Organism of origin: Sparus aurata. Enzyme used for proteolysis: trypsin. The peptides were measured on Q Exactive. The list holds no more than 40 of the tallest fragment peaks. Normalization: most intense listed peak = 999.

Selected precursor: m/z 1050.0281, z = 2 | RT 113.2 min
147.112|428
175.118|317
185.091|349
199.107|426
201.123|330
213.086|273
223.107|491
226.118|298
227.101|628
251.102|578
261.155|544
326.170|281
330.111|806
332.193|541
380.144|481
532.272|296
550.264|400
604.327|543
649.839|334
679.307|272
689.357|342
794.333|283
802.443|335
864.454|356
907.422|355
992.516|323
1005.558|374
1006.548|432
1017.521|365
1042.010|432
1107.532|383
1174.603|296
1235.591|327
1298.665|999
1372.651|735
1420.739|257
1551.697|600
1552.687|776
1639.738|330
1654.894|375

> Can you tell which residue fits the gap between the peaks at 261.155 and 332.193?
The residue matching the gap of 71.038 is alanine (A), residue mass 71.037.

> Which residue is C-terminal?
K = lysine.

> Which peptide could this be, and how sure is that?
{"LSLQDAVHQSIIDESMANK": "99%"}

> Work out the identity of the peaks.
y1 +K (147.112), y2 +N (261.155), y3 +A (332.193), y5 +SM (550.264), y6 +E (679.307), y7 +D (794.333), y8 +I (907.422), y10 +SI (1107.532), y11 +Q (1235.591), y12 +H (1372.651), b2 +LS (201.123), b8 (864.454), b9 +Q (992.516), b13 (1420.739)